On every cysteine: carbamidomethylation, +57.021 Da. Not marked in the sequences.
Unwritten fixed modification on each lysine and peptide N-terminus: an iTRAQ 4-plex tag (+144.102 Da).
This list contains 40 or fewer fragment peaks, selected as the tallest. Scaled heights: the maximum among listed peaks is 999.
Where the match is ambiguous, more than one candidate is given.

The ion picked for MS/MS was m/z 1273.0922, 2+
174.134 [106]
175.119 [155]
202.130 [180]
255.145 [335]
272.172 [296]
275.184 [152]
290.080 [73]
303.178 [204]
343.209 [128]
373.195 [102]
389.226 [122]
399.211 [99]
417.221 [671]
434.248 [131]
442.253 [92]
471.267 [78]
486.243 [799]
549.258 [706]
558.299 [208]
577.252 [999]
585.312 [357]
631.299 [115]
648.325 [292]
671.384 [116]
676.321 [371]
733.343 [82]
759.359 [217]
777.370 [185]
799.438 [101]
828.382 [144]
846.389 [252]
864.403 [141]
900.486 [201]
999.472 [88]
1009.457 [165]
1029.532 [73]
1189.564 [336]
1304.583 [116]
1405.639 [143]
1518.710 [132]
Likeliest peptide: GTNCVTSYLTDCETQLSQAPR
Probability: 0.99
Modifications: only the fixed ones; Calculated mass: 2544.1706 Da; Precursor mass error: -0.3 ppm; Matched intensity: 79%; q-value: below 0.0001; Measured neutral mass: 2544.170 Da
Matched peaks: b4+ 577.252 | a4+ 549.258 | b3+ 417.221 | b5+ 676.321 | y10+ 1189.564 | y2-NH3+ 255.145 | y2+ 272.172 | a5+ 648.325 | b7-H2O+ 846.389 | b6-H2O+ 759.359 | y5+ 558.299 | b2+ 303.178 | y8+ 900.486 | b6+ 777.370 | b1+ 202.130 | b8-H2O+ 1009.457 | y1+ 175.119 | a2+ 275.184 | y12+ 1405.639 | b7+ 864.403 | y13+ 1518.710 | y3+ 343.209 | a3+ 389.226 | y6+ 671.384 | y11+ 1304.583 | a1+ 174.134 | y7+ 799.438 | b3-H2O+ 399.211 | y4+ 471.267 | internal CE 290.080 | y9+ 1029.532

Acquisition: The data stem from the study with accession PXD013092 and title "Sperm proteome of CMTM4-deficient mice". Species sampled: Mus musculus. Digest: trypsin. What were the spectra measured on? Q Exactive.